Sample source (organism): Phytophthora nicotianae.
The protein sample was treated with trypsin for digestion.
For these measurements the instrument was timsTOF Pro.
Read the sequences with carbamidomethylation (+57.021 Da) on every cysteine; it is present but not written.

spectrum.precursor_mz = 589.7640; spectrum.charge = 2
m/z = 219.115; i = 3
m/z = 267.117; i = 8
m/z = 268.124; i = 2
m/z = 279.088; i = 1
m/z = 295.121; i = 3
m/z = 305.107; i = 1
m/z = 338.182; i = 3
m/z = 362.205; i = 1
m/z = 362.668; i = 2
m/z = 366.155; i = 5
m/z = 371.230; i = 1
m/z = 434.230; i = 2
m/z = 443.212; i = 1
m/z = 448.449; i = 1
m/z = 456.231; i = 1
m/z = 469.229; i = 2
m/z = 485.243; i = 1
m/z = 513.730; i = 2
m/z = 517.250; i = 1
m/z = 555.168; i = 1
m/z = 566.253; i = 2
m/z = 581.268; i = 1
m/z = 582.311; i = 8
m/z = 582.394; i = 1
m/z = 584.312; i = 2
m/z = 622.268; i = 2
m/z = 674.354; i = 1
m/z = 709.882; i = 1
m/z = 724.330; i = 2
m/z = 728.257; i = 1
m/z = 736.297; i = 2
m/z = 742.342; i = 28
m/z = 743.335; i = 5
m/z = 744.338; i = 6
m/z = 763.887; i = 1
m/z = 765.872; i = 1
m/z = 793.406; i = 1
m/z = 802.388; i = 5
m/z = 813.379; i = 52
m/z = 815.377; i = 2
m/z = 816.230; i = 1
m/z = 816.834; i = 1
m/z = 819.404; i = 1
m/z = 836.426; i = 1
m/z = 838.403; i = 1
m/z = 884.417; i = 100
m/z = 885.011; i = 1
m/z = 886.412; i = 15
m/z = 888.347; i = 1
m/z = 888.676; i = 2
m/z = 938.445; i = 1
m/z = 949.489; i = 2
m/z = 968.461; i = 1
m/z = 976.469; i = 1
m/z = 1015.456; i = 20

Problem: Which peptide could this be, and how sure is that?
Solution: YMAACLMYR
Probability: 99%

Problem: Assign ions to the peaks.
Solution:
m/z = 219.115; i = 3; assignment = ?
m/z = 267.117; i = 8; assignment = a(2)
m/z = 268.124; i = 2; assignment = ?
m/z = 279.088; i = 1; assignment = ?
m/z = 295.121; i = 3; assignment = ?
m/z = 305.107; i = 1; assignment = ?
m/z = 338.182; i = 3; assignment = y(2)
m/z = 362.205; i = 1; assignment = ?
m/z = 362.668; i = 2; assignment = ?
m/z = 366.155; i = 5; assignment = b(3)
m/z = 371.230; i = 1; assignment = ?
m/z = 434.230; i = 2; assignment = ?
m/z = 443.212; i = 1; assignment = ?
m/z = 448.449; i = 1; assignment = ?
m/z = 456.231; i = 1; assignment = ?
m/z = 469.229; i = 2; assignment = y(3)
m/z = 485.243; i = 1; assignment = ?
m/z = 513.730; i = 2; assignment = ?
m/z = 517.250; i = 1; assignment = ?
m/z = 555.168; i = 1; assignment = ?
m/z = 566.253; i = 2; assignment = ?
m/z = 581.268; i = 1; assignment = ?
m/z = 582.311; i = 8; assignment = y(4)
m/z = 582.394; i = 1; assignment = ?
m/z = 584.312; i = 2; assignment = ?
m/z = 622.268; i = 2; assignment = ?
m/z = 674.354; i = 1; assignment = ?
m/z = 709.882; i = 1; assignment = ?
m/z = 724.330; i = 2; assignment = ?
m/z = 728.257; i = 1; assignment = ?
m/z = 736.297; i = 2; assignment = ?
m/z = 742.342; i = 28; assignment = y(5)
m/z = 743.335; i = 5; assignment = ?
m/z = 744.338; i = 6; assignment = ?
m/z = 763.887; i = 1; assignment = ?
m/z = 765.872; i = 1; assignment = ?
m/z = 793.406; i = 1; assignment = ?
m/z = 802.388; i = 5; assignment = ?
m/z = 813.379; i = 52; assignment = y(6)
m/z = 815.377; i = 2; assignment = ?
m/z = 816.230; i = 1; assignment = ?
m/z = 816.834; i = 1; assignment = ?
m/z = 819.404; i = 1; assignment = ?
m/z = 836.426; i = 1; assignment = ?
m/z = 838.403; i = 1; assignment = ?
m/z = 884.417; i = 100; assignment = y(7)
m/z = 885.011; i = 1; assignment = ?
m/z = 886.412; i = 15; assignment = ?
m/z = 888.347; i = 1; assignment = ?
m/z = 888.676; i = 2; assignment = ?
m/z = 938.445; i = 1; assignment = ?
m/z = 949.489; i = 2; assignment = ?
m/z = 968.461; i = 1; assignment = ?
m/z = 976.469; i = 1; assignment = ?
m/z = 1015.456; i = 20; assignment = y(8)

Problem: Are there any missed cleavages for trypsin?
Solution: Missed cleavages: none.

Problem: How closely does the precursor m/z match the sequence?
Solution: m/z (calc) = 589.7614; error = +4.4 ppm.

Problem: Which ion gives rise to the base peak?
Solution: At m/z 884.417 the ion is y(7), which denotes the last 7 residues (AACLMYR), charge 1+.